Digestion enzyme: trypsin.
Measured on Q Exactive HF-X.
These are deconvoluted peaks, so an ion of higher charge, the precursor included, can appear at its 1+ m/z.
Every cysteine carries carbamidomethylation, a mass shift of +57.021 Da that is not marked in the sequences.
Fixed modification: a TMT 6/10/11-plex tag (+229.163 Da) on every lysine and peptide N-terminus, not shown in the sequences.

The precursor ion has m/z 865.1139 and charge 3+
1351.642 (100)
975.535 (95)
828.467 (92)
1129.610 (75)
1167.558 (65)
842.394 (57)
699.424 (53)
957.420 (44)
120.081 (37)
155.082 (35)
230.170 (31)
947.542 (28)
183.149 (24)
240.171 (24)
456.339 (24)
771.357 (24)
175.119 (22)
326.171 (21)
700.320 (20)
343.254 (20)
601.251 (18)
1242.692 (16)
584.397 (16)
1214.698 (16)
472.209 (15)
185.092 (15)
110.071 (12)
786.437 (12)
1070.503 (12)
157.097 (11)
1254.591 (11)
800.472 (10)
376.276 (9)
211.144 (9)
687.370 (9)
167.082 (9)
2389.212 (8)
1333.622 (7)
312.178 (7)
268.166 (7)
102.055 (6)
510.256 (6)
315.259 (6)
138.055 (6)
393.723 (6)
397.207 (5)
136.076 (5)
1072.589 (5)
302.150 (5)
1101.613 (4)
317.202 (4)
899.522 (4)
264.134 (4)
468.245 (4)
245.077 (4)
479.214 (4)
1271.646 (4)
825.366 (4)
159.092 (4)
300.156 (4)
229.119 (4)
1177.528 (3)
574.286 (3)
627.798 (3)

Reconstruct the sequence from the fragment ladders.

The precursor's neutral mass is 2592.320 Da, given m/z 865.1139 and charge 3+.

Reading the y ions from the C-terminus, with water plus a proton (19.018) as the start:
y1 175.119: +156.101 = R
y2 312.178: +137.059 = H
y3 472.209: +160.031 = C(+57.02)
y4 601.251: +129.042 = E
y5 700.320: +99.069 = V
y6 771.357: +71.037 = A
y7 842.394: +71.037 = A
y8 957.420: +115.026 = D
y9 1070.503: +113.083 = L/I
y10 1167.558: +97.055 = P
y11 1254.591: +87.033 = S
y12 1351.642: +97.051 = P
What is left from the last y ion to MH+: 1241.69 = a gap of unknown composition

For the b series, read from the N-terminus and start from a proton (1.007):
b1 343.254: +342.247 = L/I with the terminal +229.16
b2 456.339: +113.085 = L/I
b3 584.397: +128.058 = Q
b4 699.424: +115.027 = D
b5 828.467: +129.043 = E
b6 975.535: +147.068 = F
b7 1072.589: +97.054 = P
b8 1129.610: +57.021 = G
b9 1242.692: +113.082 = L/I

Match = LLQDEFPGIPSPLDAAVECHR, mass (calc.) = 2592.321 Da. Telling L from I takes more than these masses.

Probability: 0.99
Peak labels:
1351.642  y12
975.535  b6
828.467  b5
1129.610  b8
1167.558  y10
842.394  y7
699.424  b4
957.420  y8
120.081  immonium F
155.082  PG internal
230.170  cleaved tag
947.542  a6
183.149  IP-CO internal
456.339  b2
771.357  y6
175.119  y1
326.171  PLD internal
700.320  y5
343.254  b1
601.251  y4
1242.692  b9
584.397  b3
1214.698  a9
472.209  y3
185.092  PS internal
110.071  immonium H
1070.503  y9
157.097  PS-CO internal
1254.591  y11
800.472  a5
211.144  IP internal
167.082  PS-H2O internal
1333.622  y12-H2O
312.178  y2
268.166  PGI internal
102.055  immonium E
510.256  PSPLD internal
315.259  a1
397.207  PLDA internal
1072.589  b7
302.150  FPG internal
1101.613  a8
468.245  PLDAA internal
245.077  DE internal
479.214  y8++
825.366  y7-NH3
300.156  LDA internal
229.119  LD internal
627.798  y11++